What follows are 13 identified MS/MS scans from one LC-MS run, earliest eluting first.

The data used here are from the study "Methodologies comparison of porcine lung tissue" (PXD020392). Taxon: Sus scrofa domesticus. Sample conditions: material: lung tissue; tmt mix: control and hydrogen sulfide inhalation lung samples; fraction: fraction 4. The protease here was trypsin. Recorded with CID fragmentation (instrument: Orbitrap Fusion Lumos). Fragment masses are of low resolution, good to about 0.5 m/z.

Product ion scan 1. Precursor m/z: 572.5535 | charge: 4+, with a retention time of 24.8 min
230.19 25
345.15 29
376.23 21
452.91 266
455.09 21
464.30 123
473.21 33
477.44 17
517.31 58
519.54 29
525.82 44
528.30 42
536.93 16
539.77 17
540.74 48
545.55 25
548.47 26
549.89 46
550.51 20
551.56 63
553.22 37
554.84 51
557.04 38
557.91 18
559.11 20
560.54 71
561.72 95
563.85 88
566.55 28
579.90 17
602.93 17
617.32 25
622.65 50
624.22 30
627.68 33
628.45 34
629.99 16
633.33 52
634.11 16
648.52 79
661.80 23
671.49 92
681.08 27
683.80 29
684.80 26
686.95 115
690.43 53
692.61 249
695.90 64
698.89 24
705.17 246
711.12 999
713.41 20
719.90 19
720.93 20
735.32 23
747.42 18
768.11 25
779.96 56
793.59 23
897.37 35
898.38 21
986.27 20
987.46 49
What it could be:
1. (tmt)-DK(tmt)SDEK(tmt)PSYC(cam)NTR, 99%
Calculated monoisotopic mass: 2286.1883 Da | Mass error: -1.5 ppm | Bond coverage: 6 of 12
Marked peaks: b1+ 345.15 | b4++ 452.91 | b6+++ 464.30 | b11+++ 671.49 | b6-H2O++ 686.95 | y9++ 692.61 | b6++ 695.90 | b12+++ 705.17 | y11++ 793.59 | y7+ 897.37 | y7+ isotope 898.38

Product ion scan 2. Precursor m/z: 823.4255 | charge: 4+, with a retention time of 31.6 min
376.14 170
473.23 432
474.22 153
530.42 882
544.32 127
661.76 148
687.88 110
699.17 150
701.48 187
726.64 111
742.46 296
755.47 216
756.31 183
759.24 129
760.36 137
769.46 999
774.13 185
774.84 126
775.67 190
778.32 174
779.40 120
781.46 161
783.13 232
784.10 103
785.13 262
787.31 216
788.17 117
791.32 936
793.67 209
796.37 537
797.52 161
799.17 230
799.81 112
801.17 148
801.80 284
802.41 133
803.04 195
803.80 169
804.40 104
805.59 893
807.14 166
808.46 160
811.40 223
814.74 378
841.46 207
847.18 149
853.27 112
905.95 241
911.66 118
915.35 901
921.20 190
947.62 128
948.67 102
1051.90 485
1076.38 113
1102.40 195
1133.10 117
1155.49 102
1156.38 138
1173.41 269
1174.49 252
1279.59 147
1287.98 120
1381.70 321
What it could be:
1. (tmt)-QQQQQQQQQQQQQQQHVTSWPGK(tmt), 90%
Calculated monoisotopic mass: 3289.6706 Da | Mass error: +0.7 ppm | Bond coverage: 5 of 22
Marked peaks: y1+ 376.14 | y3+ 530.42 | y10++ 699.17 | b4+ 742.46 | b15++ 1076.38

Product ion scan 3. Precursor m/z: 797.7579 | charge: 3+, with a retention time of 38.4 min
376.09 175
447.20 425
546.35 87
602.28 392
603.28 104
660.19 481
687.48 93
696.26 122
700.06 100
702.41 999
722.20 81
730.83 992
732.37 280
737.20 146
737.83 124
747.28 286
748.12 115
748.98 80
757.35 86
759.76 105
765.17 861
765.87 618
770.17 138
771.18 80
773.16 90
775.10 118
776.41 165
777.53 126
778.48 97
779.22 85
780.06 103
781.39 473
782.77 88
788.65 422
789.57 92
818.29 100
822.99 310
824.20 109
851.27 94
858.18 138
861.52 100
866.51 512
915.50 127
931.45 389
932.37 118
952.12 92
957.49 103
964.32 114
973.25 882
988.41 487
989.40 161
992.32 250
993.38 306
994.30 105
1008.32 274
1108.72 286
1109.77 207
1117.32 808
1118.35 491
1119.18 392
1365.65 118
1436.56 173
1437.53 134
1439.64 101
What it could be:
1. (tmt)-EEGDNVDK(tmt)DLAGQDAK(tmt), 99%
Calculated monoisotopic mass: 2390.2534 Da | Mass error: -0.6 ppm | Bond coverage: 10 of 15
Marked peaks: y1+ 376.09 | y2+ 447.20 | b4+ 660.19 | y9++ 702.41 | b9++ 730.83 | y5+ 747.28 | y5+ isotope 748.12 | y10++ 759.76 | y6+ 818.29 | b11++ 822.99 | b12++ 851.27 | y12++ 866.51 | b13++ 915.50 | y7+ 931.45 | y7+ isotope 932.37 | b14++ 973.25 | b7+ 988.41 | b7+ isotope 989.40

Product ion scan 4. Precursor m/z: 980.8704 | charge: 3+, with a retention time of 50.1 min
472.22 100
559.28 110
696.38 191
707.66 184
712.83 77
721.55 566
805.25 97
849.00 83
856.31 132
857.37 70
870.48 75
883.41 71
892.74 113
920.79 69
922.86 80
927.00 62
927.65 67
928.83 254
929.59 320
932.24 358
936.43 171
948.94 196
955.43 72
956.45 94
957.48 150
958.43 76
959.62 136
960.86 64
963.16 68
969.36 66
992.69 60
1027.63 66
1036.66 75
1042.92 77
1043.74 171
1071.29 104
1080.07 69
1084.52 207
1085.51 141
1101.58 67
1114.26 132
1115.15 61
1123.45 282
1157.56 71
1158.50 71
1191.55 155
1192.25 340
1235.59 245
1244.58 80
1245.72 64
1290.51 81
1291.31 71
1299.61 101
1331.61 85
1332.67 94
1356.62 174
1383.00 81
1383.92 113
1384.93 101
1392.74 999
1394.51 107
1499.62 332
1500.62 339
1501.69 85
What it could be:
1. (tmt)-NQSPAEVEK(tmt)PASSSLSSSPPLLTR, 99%
Calculated monoisotopic mass: 2939.5970 Da | Mass error: -2.6 ppm | Bond coverage: 16 of 23
Marked peaks: b2+ 472.22 | b3+ 559.28 | y6+ 696.38 | b9++ 721.55 | b12++ 849.00 | b6+ 856.31 | b6+ isotope 857.37 | y8+ 870.48 | b13-H2O++ 883.41 | b13++ 892.74 | b14-H2O++ 927.00 | y16++ 928.83 | b14++ 936.43 | b7+ 955.43 | y9+ 957.48 | y9+ isotope 958.43 | b15++ 992.69 | y18++ 1042.92 | b17++ 1080.07 | b8+ 1084.52 | b8+ isotope 1085.51 | b18-H2O++ 1114.26 | b18++ 1123.45 | y11+ 1157.56 | y21++ 1191.55 | y22++ 1235.59 | y12+ 1244.58 | y12+ isotope 1245.72 | y23++ 1299.61 | y13+ 1331.61 | b23++ 1383.92 | y15+ 1499.62 | y15+ isotope 1500.62

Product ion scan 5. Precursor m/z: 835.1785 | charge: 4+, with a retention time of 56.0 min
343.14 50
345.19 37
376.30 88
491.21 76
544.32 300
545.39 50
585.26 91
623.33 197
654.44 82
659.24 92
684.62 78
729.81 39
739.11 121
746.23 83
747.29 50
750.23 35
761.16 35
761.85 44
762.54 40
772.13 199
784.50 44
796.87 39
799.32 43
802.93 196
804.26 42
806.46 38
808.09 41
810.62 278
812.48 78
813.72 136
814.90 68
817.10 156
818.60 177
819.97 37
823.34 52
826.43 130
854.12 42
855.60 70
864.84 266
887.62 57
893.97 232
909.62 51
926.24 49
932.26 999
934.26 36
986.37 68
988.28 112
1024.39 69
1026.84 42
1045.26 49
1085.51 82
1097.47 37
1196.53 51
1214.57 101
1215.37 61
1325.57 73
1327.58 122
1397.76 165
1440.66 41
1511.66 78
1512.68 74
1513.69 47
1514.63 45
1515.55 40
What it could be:
1. (tmt)-HGK(tmt)PTDSTPAAWTQDYVDYSDPAK(tmt), 90%
Calculated monoisotopic mass: 3336.6871 Da | Mass error: -0.7 ppm | Bond coverage: 7 of 23
Marked peaks: y1+ 376.30 | y3+ 544.32 | y3+ isotope 545.39 | y4+ 659.24 | b16+++ 739.11 | y5+ 746.23 | y5+ isotope 747.29 | b17+++ 772.13 | b18+++ 810.62 | b19+++ 864.84 | b20+++ 893.97 | b21+++ 932.26 | b23+++ 988.28 | y7+ 1024.39 | b21++ 1397.76 | y11-H2O+ 1511.66

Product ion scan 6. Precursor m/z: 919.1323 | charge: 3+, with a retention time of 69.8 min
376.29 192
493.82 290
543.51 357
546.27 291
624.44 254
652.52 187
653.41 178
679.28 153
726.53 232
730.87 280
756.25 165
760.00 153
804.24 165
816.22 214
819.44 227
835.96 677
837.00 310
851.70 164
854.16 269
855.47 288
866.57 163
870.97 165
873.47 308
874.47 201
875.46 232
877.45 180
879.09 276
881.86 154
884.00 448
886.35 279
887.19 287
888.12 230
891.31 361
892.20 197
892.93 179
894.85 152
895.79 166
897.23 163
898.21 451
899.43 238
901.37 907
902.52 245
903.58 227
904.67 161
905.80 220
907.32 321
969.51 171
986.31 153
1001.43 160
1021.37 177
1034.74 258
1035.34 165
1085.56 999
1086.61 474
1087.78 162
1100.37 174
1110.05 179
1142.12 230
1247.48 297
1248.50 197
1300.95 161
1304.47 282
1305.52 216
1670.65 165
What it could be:
1. (tmt)-M(ox)PGDIQVVPIGVGPDVDM(ox)QELER, 90%
Calculated monoisotopic mass: 2754.3771 Da | Mass error: -0.7 ppm | Bond coverage: 7 of 22
Marked peaks: b7++ 493.82 | b8++ 543.51 | y4+ 546.27 | y10++ 624.44 | b12++ 726.53 | y13++ 730.87 | y15++ 835.96 | b16-H2O++ 901.37 | b7-NH3+ 969.51 | b7+ 986.31 | y8+ 1035.34 | b8+ 1085.56 | b8+ isotope 1086.61 | y10+ 1247.48 | y10+ isotope 1248.50 | y11+ 1304.47 | y11+ isotope 1305.52 | y15+ 1670.65

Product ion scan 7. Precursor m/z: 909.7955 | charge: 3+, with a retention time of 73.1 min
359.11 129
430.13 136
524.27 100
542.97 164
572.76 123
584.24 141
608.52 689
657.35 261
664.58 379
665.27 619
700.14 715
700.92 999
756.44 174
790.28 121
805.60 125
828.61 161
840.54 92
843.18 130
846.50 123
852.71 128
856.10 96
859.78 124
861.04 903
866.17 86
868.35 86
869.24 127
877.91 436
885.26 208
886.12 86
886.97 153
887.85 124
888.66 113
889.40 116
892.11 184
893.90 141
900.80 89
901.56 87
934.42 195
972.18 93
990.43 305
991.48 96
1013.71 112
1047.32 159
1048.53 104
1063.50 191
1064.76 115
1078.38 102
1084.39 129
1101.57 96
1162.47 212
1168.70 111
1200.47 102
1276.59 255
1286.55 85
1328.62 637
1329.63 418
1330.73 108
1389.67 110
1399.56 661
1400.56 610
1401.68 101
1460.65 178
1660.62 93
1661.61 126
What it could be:
1. (tmt)-TQDTPAFGPALPPGGGPFPANADFR, 90%
Calculated monoisotopic mass: 2726.3656 Da | Mass error: -0.3 ppm | Bond coverage: 6 of 24
Marked peaks: b10++ 608.52 | b4-H2O+ 657.35 | y14++ 700.14 | y7+ 790.28 | b6+ 843.18 | y18++ 869.24 | b17-H2O++ 886.97 | b7+ 990.43 | b7+ isotope 991.48 | b8+ 1047.32 | b21-H2O++ 1101.57 | b11+ 1328.62 | b11+ isotope 1329.63 | y14+ 1399.56 | y14+ isotope 1400.56

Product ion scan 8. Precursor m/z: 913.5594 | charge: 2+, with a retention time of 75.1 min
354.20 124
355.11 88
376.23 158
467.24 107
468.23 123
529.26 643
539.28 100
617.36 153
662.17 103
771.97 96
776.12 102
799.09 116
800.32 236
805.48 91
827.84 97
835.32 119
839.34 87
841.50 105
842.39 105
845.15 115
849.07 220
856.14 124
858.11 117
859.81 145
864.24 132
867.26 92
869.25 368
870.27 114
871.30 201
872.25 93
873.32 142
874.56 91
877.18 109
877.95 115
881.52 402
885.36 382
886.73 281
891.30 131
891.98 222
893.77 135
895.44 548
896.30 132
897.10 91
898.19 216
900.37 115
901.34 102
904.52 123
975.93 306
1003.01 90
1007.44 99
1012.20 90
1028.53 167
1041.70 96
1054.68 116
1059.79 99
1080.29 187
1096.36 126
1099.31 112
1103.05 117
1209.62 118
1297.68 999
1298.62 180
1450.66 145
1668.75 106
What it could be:
1. (tmt)-ALDPTAGQLLGLAK(tmt), 90%
Calculated monoisotopic mass: 1825.1079 Da | Mass error: -2.0 ppm | Bond coverage: 4 of 13
Marked peaks: y1+ 376.23 | b3+ 529.26 | y4+ 617.36 | precursor-H2O++ 904.52 | y8+ 1028.53 | b10+ 1209.62 | y11+ 1297.68 | y11+ isotope 1298.62 | b13+ 1450.66

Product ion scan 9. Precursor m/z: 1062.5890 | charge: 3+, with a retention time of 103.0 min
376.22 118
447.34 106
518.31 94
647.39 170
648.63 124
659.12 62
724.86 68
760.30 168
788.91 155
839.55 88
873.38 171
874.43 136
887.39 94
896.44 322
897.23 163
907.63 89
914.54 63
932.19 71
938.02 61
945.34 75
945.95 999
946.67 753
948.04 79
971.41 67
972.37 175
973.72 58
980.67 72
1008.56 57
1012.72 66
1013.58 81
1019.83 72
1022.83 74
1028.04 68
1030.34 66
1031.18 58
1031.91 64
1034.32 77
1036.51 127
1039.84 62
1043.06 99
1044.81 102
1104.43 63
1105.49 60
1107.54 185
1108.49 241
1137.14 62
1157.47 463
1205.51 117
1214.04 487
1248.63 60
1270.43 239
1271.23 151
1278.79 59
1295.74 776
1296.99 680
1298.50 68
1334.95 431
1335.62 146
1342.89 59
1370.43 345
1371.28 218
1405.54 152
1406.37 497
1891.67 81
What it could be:
1. (tmt)-AVM(ox)DHVSDSFLETNVPLLVLIEAAK(tmt), 99%
Calculated monoisotopic mass: 3184.7459 Da | Mass error: -0.2 ppm | Bond coverage: 11 of 24
Marked peaks: y1+ 376.22 | y2+ 447.34 | y3+ 518.31 | y4+ 647.39 | y5+ 760.30 | b12++ 788.91 | b13++ 839.55 | y6+ 873.38 | b14-H2O++ 887.39 | b14++ 896.44 | b15++ 945.95 | y7+ 972.37 | b18++ 1107.54 | b19++ 1157.47 | b20++ 1214.04 | b21++ 1270.43 | y10-NH3+ 1278.79 | y10+ 1295.74 | b22++ 1334.95 | b23++ 1370.43 | b24++ 1405.54

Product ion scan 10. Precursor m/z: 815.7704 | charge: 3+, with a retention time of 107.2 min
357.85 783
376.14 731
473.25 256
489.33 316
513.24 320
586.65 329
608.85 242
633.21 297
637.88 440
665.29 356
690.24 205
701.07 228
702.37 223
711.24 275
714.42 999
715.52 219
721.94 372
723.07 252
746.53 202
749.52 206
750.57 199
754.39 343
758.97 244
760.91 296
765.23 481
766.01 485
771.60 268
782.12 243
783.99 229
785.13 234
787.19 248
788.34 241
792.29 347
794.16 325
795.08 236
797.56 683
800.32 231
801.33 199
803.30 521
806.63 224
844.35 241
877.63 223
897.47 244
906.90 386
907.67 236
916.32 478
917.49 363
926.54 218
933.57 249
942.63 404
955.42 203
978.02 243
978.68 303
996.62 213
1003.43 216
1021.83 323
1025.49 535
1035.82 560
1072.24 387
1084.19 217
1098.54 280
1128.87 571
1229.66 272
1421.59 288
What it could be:
1. (ac)-M(ox)ITSAAGIISLLDEEEPQLK(tmt), 99%
Calculated monoisotopic mass: 2444.2923 Da | Mass error: -1.2 ppm | Bond coverage: 15 of 19
Marked peaks: y4++ 357.85 | y1+ or a3+ 376.14 | y2+ 489.33 | y8++ 608.85 | b6+ 633.21 | y9++ 665.29 | b7+ 690.24 | y4+ 714.42 | y4+ isotope 715.52 | y10++ 721.94 | y11++ 765.23 | b8+ 803.30 | y14++ 906.90 | b9+ 916.32 | y15-H2O++ 933.57 | y15++ 942.63 | y6-NH3+ 955.42 | y16++ 978.02 | b10+ 1003.43 | y17++ 1021.83 | b19++ 1035.82 | y18++ 1072.24 | b11-H2O+ 1098.54 | y19++ 1128.87 | b12+ 1229.66

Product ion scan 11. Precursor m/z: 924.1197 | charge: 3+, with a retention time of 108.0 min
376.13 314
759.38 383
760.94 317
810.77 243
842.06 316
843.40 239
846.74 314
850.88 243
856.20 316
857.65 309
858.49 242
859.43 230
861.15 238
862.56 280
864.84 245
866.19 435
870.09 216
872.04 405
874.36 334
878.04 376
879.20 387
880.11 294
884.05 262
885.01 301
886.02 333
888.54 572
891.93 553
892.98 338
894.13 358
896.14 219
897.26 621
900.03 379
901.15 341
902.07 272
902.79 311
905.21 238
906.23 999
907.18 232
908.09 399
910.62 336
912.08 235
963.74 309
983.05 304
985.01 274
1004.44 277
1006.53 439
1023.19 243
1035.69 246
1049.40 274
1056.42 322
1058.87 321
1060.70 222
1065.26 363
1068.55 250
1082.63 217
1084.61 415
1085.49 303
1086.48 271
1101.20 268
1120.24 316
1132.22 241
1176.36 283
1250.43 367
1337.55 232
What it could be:
1. (tmt)-WDNNYGDGVSPMFWIGSVDILR, 90%
Calculated monoisotopic mass: 2769.3424 Da | Mass error: -1.8 ppm | Bond coverage: 3 of 21
Marked peaks: y7+ or b4+ 759.38 | y13++ 760.94 | y14++ 810.77 | y18++ or b15++ 1006.53 | b9+ 1250.43 | b10+ 1337.55

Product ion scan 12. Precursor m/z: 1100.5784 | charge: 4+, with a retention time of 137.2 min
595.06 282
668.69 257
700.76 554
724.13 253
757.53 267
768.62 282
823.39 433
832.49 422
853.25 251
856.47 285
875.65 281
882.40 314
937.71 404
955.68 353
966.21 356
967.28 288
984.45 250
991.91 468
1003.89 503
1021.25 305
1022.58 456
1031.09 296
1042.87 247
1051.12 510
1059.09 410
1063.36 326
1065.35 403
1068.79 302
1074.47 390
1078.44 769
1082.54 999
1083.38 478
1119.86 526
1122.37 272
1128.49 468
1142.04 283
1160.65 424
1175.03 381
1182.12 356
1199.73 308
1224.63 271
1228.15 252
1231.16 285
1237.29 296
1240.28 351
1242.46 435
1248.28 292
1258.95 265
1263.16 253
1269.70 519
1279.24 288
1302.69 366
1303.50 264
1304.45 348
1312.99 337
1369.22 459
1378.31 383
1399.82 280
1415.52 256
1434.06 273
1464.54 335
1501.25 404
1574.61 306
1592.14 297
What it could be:
1. (tmt)-LHDEEIQELQAQIQEQHVQIDMDVSK(tmt)PDLTAALR, 99%
Calculated monoisotopic mass: 4398.2895 Da | Mass error: -1.1 ppm | Bond coverage: 9 of 33
Marked peaks: b11++ 768.62 | b12++ or y20+++ 832.49 | b5+ 853.25 | y8+ 856.47 | y15++ 937.71 | y23+++ 955.68 | y17++ 1051.12 | y18++ 1119.86 | b26+++ 1182.12 | b18++ 1199.73 | y20++ 1248.28 | y11+ 1399.82

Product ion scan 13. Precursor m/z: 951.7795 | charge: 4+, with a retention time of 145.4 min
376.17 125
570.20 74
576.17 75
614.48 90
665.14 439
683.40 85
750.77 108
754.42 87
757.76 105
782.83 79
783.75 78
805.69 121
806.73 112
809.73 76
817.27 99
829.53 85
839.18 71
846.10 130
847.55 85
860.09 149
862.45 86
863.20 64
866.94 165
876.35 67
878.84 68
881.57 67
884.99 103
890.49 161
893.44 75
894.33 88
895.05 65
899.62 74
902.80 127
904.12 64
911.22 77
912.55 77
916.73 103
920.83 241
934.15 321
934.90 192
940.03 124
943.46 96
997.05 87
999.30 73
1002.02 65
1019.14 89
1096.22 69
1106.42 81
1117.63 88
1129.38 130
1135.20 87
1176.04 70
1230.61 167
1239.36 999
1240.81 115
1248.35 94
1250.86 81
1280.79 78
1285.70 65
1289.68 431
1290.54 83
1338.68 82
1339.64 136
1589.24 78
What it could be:
1. (tmt)-NILIATGSEVTPFPGITIDEDTVVSSTGALSLK(tmt), 90%
Calculated monoisotopic mass: 3803.0861 Da | Mass error: +0.7 ppm | Bond coverage: 9 of 32
Marked peaks: y1+ 376.17 | b3+ 570.20 | b10++ 614.48 | b11++ 665.14 | b4+ 683.40 | b5+ 754.42 | b7+ 912.55 | b16++ 920.83 | y23++ 1289.68 | y24++ 1338.68